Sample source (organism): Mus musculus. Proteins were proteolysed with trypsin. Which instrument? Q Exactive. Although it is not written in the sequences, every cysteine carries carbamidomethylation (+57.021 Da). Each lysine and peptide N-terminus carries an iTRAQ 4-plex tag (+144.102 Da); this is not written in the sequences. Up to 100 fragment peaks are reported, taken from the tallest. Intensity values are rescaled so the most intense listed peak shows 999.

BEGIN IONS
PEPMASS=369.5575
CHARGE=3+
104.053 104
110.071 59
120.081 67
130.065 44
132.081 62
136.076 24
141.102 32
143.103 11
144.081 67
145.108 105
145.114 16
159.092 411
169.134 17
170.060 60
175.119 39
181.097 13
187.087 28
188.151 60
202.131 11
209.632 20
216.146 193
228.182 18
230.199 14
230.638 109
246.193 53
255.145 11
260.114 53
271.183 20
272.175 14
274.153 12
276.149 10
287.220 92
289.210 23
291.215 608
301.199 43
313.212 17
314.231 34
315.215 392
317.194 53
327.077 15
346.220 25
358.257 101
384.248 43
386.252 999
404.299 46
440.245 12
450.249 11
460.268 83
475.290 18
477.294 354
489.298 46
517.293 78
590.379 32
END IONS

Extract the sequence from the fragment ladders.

The precursor, m/z 369.5575 with charge state 3+, has neutral mass 1105.651 Da.

Starting from water plus a proton (19.018), the y series reads from the C-terminus:
y1 291.215: +272.197 = K(+144.10)
y2 477.294: +186.079 = W
y3 590.379: +113.085 = L/I
What remains between the final y ion and the whole peptide (MH+)? 516.28 = a mass that would fit W + W, after taking off the terminal +144.10

b-ion series, N-terminus onward, starting at 1.007 (a proton):
b1 216.146: +215.139 = A with the terminal +144.10
b2 315.215: +99.069 = V
b3 386.252: +71.037 = A
b4 517.293: +131.041 = M
Remaining mass between the last b ion and MH+ - H2O: 571.35 = an unassigned stretch

The matched sequence, AVAMLWK, has a theoretical mass of 1105.656 Da. The ladders do not distinguish L from I.

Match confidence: very likely
Ion assignments:
m/z 104.053: imm M
m/z 145.108: intact tag
m/z 159.092: imm W
m/z 188.151: a1
m/z 216.146: b1
m/z 230.638: y2-NH3++
m/z 287.220: a2
m/z 291.215: y1
m/z 315.215: b2
m/z 358.257: a3
m/z 386.252: b3
m/z 460.268: y2-NH3
m/z 477.294: y2
m/z 489.298: a4
m/z 517.293: b4
m/z 590.379: y3